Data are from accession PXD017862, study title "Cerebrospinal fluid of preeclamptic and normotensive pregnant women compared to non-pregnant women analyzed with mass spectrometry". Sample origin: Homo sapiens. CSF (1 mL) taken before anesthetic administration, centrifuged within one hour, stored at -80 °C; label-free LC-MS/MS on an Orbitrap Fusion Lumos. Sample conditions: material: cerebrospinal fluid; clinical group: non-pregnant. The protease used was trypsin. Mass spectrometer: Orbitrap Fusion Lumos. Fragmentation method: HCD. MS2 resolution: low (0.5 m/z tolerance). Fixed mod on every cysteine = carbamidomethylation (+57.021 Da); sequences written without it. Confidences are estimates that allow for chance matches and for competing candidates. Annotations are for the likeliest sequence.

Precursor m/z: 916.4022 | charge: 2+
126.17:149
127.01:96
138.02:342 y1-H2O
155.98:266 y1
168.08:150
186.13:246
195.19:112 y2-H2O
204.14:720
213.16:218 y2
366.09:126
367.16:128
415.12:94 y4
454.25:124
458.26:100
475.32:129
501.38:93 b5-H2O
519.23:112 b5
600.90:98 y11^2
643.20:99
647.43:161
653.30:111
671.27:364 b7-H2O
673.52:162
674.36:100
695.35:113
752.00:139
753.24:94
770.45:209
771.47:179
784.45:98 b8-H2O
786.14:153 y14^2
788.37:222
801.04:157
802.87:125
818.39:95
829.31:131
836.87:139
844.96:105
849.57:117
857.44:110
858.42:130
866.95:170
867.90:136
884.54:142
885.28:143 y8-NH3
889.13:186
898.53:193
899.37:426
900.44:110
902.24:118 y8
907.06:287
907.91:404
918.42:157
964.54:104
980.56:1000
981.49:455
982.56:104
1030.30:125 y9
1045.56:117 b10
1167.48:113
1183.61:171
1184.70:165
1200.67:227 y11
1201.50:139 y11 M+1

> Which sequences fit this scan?
SSSQELGLKDQEDSDGH, probability 99%

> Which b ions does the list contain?
b5 and b10.

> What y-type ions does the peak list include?
y1, y2, y4, y8, y9, y11 and y14.